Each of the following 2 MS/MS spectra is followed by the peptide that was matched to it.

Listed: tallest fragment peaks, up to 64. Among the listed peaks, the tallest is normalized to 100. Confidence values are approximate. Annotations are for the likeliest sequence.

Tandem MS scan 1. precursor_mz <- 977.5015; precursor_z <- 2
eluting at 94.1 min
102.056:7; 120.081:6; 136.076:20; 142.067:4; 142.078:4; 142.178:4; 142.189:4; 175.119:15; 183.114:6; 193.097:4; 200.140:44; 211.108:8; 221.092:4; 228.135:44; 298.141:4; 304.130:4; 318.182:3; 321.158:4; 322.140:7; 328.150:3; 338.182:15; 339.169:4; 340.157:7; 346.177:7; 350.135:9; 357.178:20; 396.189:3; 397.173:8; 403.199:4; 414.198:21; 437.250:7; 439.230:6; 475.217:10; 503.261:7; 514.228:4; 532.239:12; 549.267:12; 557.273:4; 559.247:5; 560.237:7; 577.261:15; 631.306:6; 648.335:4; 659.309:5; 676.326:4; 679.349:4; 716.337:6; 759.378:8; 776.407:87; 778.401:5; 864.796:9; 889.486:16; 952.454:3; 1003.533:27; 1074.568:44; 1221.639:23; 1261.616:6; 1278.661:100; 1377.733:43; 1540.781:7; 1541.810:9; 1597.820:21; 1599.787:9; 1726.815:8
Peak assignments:
y1: 175.119
y2: 338.182
y3: 437.250
y5: 679.349
y6: 776.407
y7: 889.486
y8: 1003.533
y9: 1074.568
y10: 1221.639
y11: 1278.661
y12: 1377.733
y13: 1540.781
y14: 1597.820
b2: 228.135
b3: 357.178
b4: 414.198
b5: 577.261
b6: 676.326
y2-NH3: 321.158
y6-NH3: 759.378
b2-NH3: 211.108
b3-H2O: 339.169
b4-H2O: 396.189
b4-NH3: 397.173
b5-H2O: 559.247
b5-NH3: 560.237
b6-NH3: 659.309
b15-NH3: 1599.787
a2: 200.140
a5: 549.267
a6: 648.335
internal GY-CO: 193.097
internal GY: 221.092
internal EGY: 350.135
internal NLPN: 439.230
Imm-E: 102.056
Imm-F: 120.081
Imm-Y: 136.076
Potential peptides:
1. NLEGYVGFANLPNQVYR (prob. 90%)
Theoretical neutral mass: 1952.9745 Da; Source protein: Septin-7 (SEPTIN7, Q16181); Position in protein: 26-42; Order taken from the database: N1-L2, N13-Q14

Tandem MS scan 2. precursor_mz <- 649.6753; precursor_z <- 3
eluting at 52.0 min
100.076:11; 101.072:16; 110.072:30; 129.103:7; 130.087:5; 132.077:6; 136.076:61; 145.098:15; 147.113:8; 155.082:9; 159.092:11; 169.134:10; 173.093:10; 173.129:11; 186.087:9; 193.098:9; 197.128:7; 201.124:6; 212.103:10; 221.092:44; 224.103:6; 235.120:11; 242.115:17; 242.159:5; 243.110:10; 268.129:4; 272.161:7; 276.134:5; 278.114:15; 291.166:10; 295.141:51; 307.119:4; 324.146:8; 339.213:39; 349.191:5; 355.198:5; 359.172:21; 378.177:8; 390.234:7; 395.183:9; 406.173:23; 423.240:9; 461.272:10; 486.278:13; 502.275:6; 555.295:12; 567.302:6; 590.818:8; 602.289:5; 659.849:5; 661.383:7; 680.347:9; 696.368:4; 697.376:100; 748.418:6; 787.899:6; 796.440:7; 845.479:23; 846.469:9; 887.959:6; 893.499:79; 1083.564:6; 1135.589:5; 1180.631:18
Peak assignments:
y1: 147.113
y3: 291.166
y4: 390.234
y5: 461.272
y7: 661.383
y8: 748.418
y9: 845.479
y9++: 423.240
y11: 1083.564
y12: 1180.631
y12++: 590.818
y15++: 787.899
y17++: 887.959
b2: 173.093
y1-H2O: 129.103
y1-NH3: 130.087
y6-NH3++: 272.161
b2-H2O: 155.082
b3-H2O: 242.115
b4-H2O: 355.198
a2: 145.098
internal AWH: 395.183
Imm-H: 110.072
Imm-W: 159.092
Potential peptides:
1. ATSLAWHPTHPSTVAVGSK (prob. 99%)
Theoretical neutral mass: 1946.0010 Da; Source protein: DNA damage-binding protein 2 (DDB2, Q92466); Position in protein: 114-132; Order taken from the database: A1-T2, S3-L4, A5-H7, T9-H10, T13-V14, G17-S18

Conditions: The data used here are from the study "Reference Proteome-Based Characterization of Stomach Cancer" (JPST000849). Sample: Homo sapiens. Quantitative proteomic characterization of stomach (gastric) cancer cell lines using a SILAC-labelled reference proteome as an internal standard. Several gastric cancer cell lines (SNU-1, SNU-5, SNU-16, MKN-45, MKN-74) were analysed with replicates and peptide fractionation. Recorded for this sample: strain: SNU-1; material: cells; health: stomach cancer; fraction: fraction 7. Enzymatic digestion was performed using trypsin. How were the spectra acquired? On Q Exactive, using HCD.